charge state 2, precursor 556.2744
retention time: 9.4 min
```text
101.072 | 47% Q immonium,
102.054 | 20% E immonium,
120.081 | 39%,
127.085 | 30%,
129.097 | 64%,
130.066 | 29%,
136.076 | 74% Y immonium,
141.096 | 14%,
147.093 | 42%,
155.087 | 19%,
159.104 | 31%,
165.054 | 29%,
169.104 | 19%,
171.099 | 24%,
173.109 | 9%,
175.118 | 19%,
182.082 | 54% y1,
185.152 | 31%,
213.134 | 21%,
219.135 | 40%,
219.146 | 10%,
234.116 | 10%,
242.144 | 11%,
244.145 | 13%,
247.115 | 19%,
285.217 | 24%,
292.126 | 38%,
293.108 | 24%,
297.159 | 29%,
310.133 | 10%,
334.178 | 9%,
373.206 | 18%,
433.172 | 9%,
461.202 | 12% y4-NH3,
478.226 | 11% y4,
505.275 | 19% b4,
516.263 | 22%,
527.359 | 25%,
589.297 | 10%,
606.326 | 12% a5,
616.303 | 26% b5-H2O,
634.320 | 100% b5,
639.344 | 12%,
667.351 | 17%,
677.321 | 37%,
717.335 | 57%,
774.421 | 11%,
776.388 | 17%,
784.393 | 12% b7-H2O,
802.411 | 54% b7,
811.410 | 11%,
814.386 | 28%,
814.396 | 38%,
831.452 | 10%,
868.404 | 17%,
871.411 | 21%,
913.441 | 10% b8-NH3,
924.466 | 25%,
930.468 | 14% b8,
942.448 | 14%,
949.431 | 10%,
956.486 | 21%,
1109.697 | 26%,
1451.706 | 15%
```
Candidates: {"KYNVEPAQY": "98%"}
Chemical formula: C51H74N12O16
Precursor error: -0.3 ppm
Explained intensity: 29%
Cleavages seen: 4 of 8
Precursor neutral mass: 1110.534 Da
Order not shown by the fragments: K1-V4, P6-A7

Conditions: Digestion was done with trypsin.